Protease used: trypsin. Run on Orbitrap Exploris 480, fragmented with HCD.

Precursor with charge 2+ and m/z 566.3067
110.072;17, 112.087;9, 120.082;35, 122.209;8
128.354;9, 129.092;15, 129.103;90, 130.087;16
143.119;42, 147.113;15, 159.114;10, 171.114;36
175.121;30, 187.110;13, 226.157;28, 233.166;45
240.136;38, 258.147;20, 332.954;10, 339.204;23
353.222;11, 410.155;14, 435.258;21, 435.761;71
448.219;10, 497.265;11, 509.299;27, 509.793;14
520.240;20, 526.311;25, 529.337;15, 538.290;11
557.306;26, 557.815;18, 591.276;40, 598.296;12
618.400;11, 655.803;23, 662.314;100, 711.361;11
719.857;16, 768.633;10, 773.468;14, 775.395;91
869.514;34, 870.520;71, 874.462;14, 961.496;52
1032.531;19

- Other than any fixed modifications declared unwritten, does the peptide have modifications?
  Nope.

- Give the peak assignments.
  175.12 is y1 +R, 520.24 is y4 +SEE, 591.28 is y5 +A, 662.31 is y6 +A, 775.40 is y7 +I, 874.46 is y8 +V, 961.50 is y9 +S, 1032.53 is y10 +A, 171.11 is b2 +VA, 258.15 is b3 +S, 240.14 is b3-H2O, 339.20 is b4-H2O, 143.12 is a2, 557.31 is precursor-H2O²⁺, 159.11 is internal-SV-CO, 187.11 is internal-SV, 112.09 is immonium R-NH3

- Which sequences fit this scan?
  VASVIAASEER, firm

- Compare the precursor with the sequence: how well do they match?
  Calculated m/z: 566.3039; error: +5.0 ppm.

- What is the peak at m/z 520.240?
  What appears at m/z 520.240 is y4, namely the last 4 residues (SEER), charge 1+.

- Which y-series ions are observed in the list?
  y1, y4, y5, y6, y7, y8, y9 and y10.

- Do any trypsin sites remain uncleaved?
  None.